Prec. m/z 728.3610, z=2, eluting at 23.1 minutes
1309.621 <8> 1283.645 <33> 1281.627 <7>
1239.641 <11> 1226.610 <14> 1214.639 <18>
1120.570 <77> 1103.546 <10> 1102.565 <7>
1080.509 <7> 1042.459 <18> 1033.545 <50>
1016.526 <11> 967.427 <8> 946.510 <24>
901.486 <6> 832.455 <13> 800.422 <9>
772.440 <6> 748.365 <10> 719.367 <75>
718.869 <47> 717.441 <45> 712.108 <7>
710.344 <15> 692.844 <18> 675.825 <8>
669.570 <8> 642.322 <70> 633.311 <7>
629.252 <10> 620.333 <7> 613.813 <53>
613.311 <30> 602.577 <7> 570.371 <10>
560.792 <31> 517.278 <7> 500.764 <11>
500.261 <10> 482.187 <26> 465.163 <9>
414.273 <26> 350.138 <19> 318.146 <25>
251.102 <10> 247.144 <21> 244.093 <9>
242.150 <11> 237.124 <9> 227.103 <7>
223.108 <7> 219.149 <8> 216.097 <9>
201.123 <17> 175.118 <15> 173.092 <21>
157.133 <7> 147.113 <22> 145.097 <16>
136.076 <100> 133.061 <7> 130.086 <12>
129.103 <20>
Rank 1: ATYSSNDFRPGLK
Chance of being right: 99%
Mods: none
Theoretical neutral mass: 1454.7154 Da
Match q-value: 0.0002
Order not shown by the fragments: N6-D7, P10-L12
Ion assignments:
mz,ion
129.103,y1-H2O
130.086,y1-NH3
136.076,Y immonium
145.097,a2
147.113,y1
173.092,b2
223.108,internal YS-CO
251.102,internal YS
318.146,b3-H2O
414.273,y4
517.278,y9++
560.792,y10++
570.371,y5
633.311,y11-H2O++
642.322,y11++
692.844,y12++
717.441,y6
719.367,prec-H2O++
946.510,y8
1016.526,y9-NH3
1033.545,y9
1042.459,b9
1102.565,y10-H2O
1103.546,y10-NH3
1120.570,y10
1281.627,a12
1283.645,y11
1309.621,b12

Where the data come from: Proteolytic enzyme: trypsin. Recorded with HCD fragmentation (instrument: LTQ Orbitrap Elite).